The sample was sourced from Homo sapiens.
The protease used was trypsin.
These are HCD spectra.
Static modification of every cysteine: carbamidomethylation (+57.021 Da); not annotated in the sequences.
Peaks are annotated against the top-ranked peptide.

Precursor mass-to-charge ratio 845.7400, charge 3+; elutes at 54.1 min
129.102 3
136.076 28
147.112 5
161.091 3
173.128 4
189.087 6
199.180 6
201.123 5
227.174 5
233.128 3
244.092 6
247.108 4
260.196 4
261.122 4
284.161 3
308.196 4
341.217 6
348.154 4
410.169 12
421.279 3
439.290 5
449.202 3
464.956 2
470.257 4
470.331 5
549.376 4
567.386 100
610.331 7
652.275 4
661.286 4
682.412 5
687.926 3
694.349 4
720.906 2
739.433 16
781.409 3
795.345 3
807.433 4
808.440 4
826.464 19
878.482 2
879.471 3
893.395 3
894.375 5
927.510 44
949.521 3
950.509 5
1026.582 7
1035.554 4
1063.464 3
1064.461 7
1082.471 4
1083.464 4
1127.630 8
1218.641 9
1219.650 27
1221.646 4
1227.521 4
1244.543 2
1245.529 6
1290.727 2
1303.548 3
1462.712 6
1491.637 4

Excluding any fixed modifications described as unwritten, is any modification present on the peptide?
Yes, the peptide is modified: deamidation on N7.

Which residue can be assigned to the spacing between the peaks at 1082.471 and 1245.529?
Observed difference: 163.058. Matching residue: tyrosine (Y). Residue mass: 163.063.

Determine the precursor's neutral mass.
Neutral mass = 3 × (m/z − 1.00728) = 2534.198 Da.

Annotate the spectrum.
mz,ion
567.386,y5+
927.510,y9+
136.076,Imm-Y
826.464,y8+
739.433,y7+
1127.630,y11+
1026.582,y10+
189.087,b2+
199.180,int LL-CO
1245.529,b12+
682.412,y6+
201.123,int TV
147.112,y1+
470.331,y4+
227.174,int LL
173.128,int TV-CO
260.196,y2+
261.122,int PY
348.154,int SPY
1082.471,b11+
1227.521,b12-H2O+
1491.637,b14-H2O+
308.196,int PPL
449.202,b4+
161.091,a2+
233.128,int PY-CO
421.279,int PPLL
129.102,y1-H2O+

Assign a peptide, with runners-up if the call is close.
TSPYSSN(deam)GTSVYYTVTSGDPPLLK (0.99)

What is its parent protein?
Protein phosphatase 1 regulatory inhibitor subunit 16B (PPP1R16B, Q96T49), residues 525 to 548.